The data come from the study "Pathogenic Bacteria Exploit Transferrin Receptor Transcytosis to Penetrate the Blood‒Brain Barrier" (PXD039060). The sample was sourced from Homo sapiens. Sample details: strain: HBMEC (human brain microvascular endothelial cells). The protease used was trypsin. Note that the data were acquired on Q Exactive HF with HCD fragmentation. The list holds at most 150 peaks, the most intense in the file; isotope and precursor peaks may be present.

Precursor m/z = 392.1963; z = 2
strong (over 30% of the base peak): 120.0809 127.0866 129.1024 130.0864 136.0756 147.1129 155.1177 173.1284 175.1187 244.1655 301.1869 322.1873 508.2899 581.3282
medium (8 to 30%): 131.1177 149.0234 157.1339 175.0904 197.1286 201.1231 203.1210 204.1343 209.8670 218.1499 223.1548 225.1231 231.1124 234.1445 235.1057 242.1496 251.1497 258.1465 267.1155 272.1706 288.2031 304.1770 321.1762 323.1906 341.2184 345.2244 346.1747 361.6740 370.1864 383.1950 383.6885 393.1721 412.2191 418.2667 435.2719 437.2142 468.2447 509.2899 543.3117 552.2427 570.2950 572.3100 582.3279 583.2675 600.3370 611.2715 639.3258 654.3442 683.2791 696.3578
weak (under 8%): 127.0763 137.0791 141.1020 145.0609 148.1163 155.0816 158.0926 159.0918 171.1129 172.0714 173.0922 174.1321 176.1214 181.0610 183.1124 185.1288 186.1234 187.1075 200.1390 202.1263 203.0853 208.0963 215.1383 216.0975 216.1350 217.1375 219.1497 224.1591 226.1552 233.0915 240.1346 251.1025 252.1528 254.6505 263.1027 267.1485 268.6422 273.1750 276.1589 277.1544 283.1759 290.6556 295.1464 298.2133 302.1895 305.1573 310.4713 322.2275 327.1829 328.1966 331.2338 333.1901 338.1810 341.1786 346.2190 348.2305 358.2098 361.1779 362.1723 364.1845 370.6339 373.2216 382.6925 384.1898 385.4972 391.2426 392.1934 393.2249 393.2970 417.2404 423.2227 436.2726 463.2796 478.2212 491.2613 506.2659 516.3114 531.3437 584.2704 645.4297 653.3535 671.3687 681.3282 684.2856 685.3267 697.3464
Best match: SGMYGIR (confidence 90%)
Modifications: none
Elemental formula: C33H54N10O10S
Precursor error: +4.5 ppm
Protein: Protein CEBPZOS (CEBPZOS, A8MTT3)
Location: 62-68
Precursor neutral mass: 782.378 Da
What each peak is: 175.1187 is y1, 288.2031 is y2, 345.2244 is y3, 508.2899 is y4, 254.6505 is y4++, 639.3258 is y5, 696.3578 is y6, 145.0609 is b2, 158.0926 is y1-NH3, 328.1966 is y3-NH3, 491.2613 is y4-NH3, 383.1950 is precursor-H2O++, 392.1934 is precursor++, 136.0756 is Y immonium, 137.0791 is Y immonium iso1, 176.1214 is y1 iso1, 509.2899 is y4 iso1